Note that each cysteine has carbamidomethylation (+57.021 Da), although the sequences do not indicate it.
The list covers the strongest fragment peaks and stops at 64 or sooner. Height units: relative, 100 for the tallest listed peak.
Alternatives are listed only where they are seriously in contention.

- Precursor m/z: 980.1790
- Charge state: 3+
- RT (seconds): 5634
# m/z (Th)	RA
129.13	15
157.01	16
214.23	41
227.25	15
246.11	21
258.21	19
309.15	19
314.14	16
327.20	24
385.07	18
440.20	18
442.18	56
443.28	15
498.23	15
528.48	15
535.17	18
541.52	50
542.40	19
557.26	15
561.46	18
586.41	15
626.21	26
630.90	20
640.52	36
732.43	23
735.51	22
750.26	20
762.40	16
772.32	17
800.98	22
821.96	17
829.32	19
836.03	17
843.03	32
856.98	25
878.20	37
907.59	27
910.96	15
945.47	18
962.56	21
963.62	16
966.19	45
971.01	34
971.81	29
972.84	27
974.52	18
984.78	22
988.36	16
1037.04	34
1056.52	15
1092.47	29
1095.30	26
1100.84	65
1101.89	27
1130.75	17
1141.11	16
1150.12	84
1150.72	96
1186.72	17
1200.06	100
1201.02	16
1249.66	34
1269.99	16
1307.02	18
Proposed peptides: {"(+43.01)-LGLDVVVQEEEWGTGAKPEKIEEALR": "90%"}
Elemental formula: C129H208N34O44
Calculated mass: 2937.5084 Da
Error: +2.3 ppm
Measured neutral mass: 2937.515 Da
Order not shown by the fragments: L1-G2, Q8-E10, G13-R26
Explained peaks:
| m/z | ion |
|---|---|
| 750.26 | y14++ |
| 843.03 | y15++ +W |
| 907.59 | y16++ +E |
| 1100.84 | y19++ +QEE |
| 1150.12 | y20++ +V |
| 1200.06 | y21++ +V |
| 1307.02 | y23++ +DV |
| 214.23 | b2+ +(+43.01)-LG |
| 327.20 | b3+ +L |
| 442.18 | b4+ +D |
| 541.52 | b5+ +V |
| 640.52 | b6+ +V |
| 129.13 | a1+ |
| 157.01 | b1+ or y1-H2O+ |
| 974.52 | parent-H2O+++ |
| 443.28 | b4+ 13C |
| 542.40 | b5+ 13C |

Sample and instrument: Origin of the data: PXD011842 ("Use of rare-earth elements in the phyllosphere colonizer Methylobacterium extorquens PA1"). Biological source: Methylorubrum extorquens PA1. Sample conditions: strain: PA1; material: bacterial cells. Peptides were generated by digestion with trypsin. The mass spectrometer used was Orbitrap Fusion, with HCD as the fragmentation method. Fragments were measured at unit resolution, so match them within 0.5 m/z.